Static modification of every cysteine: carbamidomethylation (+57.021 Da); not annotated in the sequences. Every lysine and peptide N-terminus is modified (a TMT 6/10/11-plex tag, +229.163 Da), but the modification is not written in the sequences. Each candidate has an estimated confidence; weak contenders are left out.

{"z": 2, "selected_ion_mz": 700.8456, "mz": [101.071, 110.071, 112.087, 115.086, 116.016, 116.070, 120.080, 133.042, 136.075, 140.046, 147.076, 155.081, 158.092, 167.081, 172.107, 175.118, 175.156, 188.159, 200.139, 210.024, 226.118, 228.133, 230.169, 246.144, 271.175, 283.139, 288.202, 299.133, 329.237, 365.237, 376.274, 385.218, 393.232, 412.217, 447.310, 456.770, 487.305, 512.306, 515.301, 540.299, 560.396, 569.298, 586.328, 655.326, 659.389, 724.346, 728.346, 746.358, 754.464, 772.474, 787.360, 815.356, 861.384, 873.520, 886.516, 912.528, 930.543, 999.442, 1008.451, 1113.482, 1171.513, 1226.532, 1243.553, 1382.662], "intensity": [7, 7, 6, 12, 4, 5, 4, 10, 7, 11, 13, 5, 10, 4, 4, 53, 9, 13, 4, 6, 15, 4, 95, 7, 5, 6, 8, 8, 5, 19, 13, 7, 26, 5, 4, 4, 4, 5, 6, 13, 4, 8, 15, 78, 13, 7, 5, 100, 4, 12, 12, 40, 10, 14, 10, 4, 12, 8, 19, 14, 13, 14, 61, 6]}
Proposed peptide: YFDCPSNLR (confidence 99%)
Theoretical neutral mass: 1399.6757 Da
Mass error: +0.7 ppm
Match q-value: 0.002
Protein match: Chitin-binding type-2 domain-containing protein (NEMVEDRAFT_v1g180912, A7RQV4)
Species: Nematostella vectensis
Measured neutral mass: 1399.677 Da
Termini: one end was not made by the enzyme
Stretches of unproven order: P5-S6
Annotation: 175.118: y1; 288.202: y2; 586.328: y5; 746.358: y6; 861.384: y7; 1008.451: y8; 393.232: b1; 540.299: b2; 655.326: b3; 815.356: b4; 999.442: b6; 1113.482: b7; 158.092: y1-NH3; 271.175: y2-NH3; 385.218: y3-NH3; 569.298: y5-NH3; 728.346: y6-H2O; 365.237: a1; 512.306: a2; 787.360: a4; 200.139: internal NL-CO; 228.133: internal NL; 299.133: internal PSN; 412.217: internal PSNL; 112.087: imm(R-NH3); 120.080: imm(F); 133.042: imm(C(cam)); 136.075: imm(Y); 230.169: whole tag

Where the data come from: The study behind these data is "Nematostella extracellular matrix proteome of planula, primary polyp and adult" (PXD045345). Sample species: Nematostella vectensis. The sample: material: decellularized mesoglea (extracellular matrix). Digestion enzyme: trypsin. The peptides were measured on Q Exactive.